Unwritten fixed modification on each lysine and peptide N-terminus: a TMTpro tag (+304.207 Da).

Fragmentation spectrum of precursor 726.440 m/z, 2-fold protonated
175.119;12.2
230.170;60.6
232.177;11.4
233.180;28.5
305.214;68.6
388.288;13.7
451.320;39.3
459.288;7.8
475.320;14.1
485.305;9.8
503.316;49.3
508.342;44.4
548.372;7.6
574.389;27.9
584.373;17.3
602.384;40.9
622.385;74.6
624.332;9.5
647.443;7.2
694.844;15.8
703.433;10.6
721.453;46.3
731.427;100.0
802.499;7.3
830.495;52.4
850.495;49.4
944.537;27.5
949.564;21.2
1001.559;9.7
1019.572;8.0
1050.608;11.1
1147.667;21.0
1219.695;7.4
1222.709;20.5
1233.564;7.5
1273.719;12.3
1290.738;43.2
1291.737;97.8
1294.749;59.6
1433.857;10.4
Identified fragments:
451.320	y1 +K
508.342	y2 +G
622.385	y3 +N
721.453	y4 +V
850.495	y5 +E
949.564	y6 +V
1050.608	y7 +T
503.316	b2 +PT
602.384	b3 +V
731.427	b4 +E
830.495	b5 +V
944.537	b6 +N
1001.559	b7 +G
485.305	b2-18
584.373	b3-18
475.320	a2
574.389	a3
703.433	a4
802.499	a5
305.214	intact tag
Peptide matches:
  PTVEVNGK - 0.99
Mods: only the fixed ones | Bonds covered: 7 of 7 | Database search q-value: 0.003

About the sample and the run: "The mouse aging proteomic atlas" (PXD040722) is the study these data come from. The specimen is from Mus musculus. Conditions of this sample: strain: C57BL/6J; genotype: wild type; mixed in run: ages 6, 15, 24 and 30 months. The proteins were cleaved with trypsin. Acquisition instrument: Orbitrap Fusion Lumos.